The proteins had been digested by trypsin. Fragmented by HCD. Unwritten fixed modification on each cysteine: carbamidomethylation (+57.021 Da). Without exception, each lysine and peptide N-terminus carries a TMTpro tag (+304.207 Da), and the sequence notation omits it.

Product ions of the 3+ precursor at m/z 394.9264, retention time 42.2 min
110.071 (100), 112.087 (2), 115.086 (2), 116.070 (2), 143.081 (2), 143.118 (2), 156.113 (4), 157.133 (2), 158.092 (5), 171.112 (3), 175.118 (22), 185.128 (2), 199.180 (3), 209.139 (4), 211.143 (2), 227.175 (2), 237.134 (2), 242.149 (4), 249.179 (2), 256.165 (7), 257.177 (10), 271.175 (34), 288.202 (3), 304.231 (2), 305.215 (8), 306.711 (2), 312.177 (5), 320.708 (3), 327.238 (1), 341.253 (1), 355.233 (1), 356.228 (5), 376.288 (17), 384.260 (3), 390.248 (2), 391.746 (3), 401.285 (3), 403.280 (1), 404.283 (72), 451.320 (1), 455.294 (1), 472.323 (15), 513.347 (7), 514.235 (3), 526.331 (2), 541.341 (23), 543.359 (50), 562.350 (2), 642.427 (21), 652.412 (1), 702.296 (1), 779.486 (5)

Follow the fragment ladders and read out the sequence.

Converting the precursor at m/z 394.9264 (3+) to neutral mass gives 1181.757 Da.

y ions, from the C-terminus, starting at water plus a proton (19.018):
y1 175.118: +156.100 = R
y2 288.202: +113.084 = L/I
y3 401.285: +113.083 = L/I
y4 472.323: +71.038 = A
y5 543.359: +71.036 = A
y6 642.427: +99.068 = V
y7 779.486: +137.059 = H
Beyond the last y ion, up to the whole peptide (MH+): 403.28 = V with the terminal +304.21

The b ladder begins at 1.007 (a proton) and is read from the N-terminus:
b1 404.283: +403.276 = V with the terminal +304.21
b2 541.341: +137.058 = H

For the matched peptide, VHVAALLR, the calculated mass is 1181.757 Da. The mass differences alone cannot distinguish L from I.

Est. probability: 99%
Peaks accounted for:
mz,ion
175.118,y1
288.202,y2
401.285,y3
472.323,y4
543.359,y5
642.427,y6
779.486,y7
390.248,y7 2+
404.283,b1
541.341,b2
271.175,b2 2+
320.708,b3 2+
356.228,b4 2+
391.746,b5 2+
158.092,y1-NH3
384.260,y3-NH3
455.294,y4-NH3
526.331,y5-NH3
376.288,a1
513.347,a2
115.086,AA-CO internal
143.081,AA internal
143.118,VA-CO internal
157.133,AL-CO internal
171.112,VA internal
185.128,AL internal
199.180,LL-CO internal
209.139,HV-CO internal
227.175,LL internal
237.134,HV internal
242.149,VAA internal
256.165,AAL internal
355.233,VAAL internal
110.071,Imm-H
112.087,Imm-R-NH3
305.215,tag ion